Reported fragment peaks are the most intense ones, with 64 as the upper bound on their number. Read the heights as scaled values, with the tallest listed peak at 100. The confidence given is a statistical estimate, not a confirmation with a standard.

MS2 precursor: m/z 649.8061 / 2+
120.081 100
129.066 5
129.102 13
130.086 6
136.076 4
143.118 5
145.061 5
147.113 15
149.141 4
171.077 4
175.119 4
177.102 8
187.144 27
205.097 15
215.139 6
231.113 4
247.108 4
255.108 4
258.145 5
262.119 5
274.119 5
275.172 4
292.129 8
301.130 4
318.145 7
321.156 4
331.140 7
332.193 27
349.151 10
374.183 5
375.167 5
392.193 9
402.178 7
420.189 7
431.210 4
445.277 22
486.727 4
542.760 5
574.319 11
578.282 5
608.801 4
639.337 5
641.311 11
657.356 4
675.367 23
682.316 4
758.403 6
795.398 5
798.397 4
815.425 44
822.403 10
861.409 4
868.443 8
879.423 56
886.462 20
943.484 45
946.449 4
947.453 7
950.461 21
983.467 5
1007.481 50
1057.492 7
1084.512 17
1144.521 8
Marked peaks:
120.081  immonium F
129.066  GA internal
129.102  y1-H2O
130.086  y1-NH3
145.061  b2
147.113  y1
177.102  GF-CO internal
205.097  GF internal
258.145  y2-NH3
262.119  GFG internal
274.119  b3-H2O
275.172  y2
292.129  b3
321.156  a4
331.140  b4-H2O
332.193  y3
349.151  b4
392.193  a5
402.178  b5-H2O
420.189  b5
431.210  y8-H2O^2+
445.277  y4
574.319  y5
657.356  y6-H2O
675.367  y6
758.403  y7-CH4SO
815.425  y8-CH4SO
822.403  y7
861.409  y8-H2O
879.423  y8
886.462  y9-CH4SO
943.484  y10-CH4SO
950.461  y9
1007.481  y10
Sequences that fit:
  SGFGAGM[Oxidation]TELGQK: very high, 99%
Mods: oxidation on M7; Elemental formula: C54H87N15O20S; Theoretical neutral mass: 1297.5973 Da; Bond coverage: 11 of 12; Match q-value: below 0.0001; Source protein: Transketolase, central region (Fjoh_0049, A5FNX8); Residues the ladder does not order: S1-G2

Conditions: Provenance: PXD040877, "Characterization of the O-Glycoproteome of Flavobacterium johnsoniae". Sample organism: Flavobacterium johnsoniae UW101. Conditions of this sample: strain: UW101; extract: SDS-PAGE gel bands, trypsin digest. Digestion protease: trypsin. The peptides were measured on Orbitrap Fusion Lumos.